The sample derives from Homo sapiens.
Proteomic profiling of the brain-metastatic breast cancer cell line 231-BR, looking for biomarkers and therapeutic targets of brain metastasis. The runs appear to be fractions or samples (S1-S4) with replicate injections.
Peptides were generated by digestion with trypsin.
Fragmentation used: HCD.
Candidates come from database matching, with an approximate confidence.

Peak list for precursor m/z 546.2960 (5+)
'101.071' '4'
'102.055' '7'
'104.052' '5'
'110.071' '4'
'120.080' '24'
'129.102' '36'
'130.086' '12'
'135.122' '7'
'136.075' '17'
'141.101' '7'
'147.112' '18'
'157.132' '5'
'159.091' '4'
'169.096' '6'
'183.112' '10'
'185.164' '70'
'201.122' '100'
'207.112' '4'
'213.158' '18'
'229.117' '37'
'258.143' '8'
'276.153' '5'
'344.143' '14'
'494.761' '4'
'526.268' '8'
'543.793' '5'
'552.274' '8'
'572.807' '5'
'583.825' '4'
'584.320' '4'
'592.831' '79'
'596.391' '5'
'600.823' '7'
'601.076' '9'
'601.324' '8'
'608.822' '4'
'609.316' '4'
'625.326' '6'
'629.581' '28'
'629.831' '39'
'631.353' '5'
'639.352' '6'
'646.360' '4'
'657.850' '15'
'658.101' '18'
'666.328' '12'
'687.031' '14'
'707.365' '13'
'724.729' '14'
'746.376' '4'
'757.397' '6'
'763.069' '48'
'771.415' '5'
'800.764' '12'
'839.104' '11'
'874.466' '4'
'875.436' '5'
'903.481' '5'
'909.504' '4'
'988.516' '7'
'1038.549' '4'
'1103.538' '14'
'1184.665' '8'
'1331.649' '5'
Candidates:
1) VLDLDLFRVDKGGDPALIRETQEK: high, 90%
PTMs: none
Formula: C120H199N33O39
Monoisotopic mass: 2726.4603 Da
Matched intensity: 65%
Cleavages seen: 11 of 23
From protein: Serine--tRNA ligase, cytoplasmic (SARS1, P49591)
Location: 2-25
Taxon: Homo sapiens
Measured neutral mass: 2726.444 Da
Fragment annotation:
imm(Q)	101.071
imm(E)	102.055
imm(F)	120.080
y1-H2O	129.102
y1-NH3	130.086
internal-PA-CO	141.101
y1	147.112
internal-PA	169.096
a2	185.164
internal-LD-CO	201.122
b2	213.158
internal-LD	229.117
y2-H2O	258.143
y2	276.153
internal-DLD	344.143
y10-H2O(2+)	583.825
y10-NH3(2+)	584.320
y10(2+)	592.831
y18(3+)	687.031
y13(2+)	707.365
y19(3+)	724.729
y20(3+)	763.069
y14(2+)	771.415
y21(3+)	800.764
y22(3+)	839.104
y7	903.481
y10	1184.665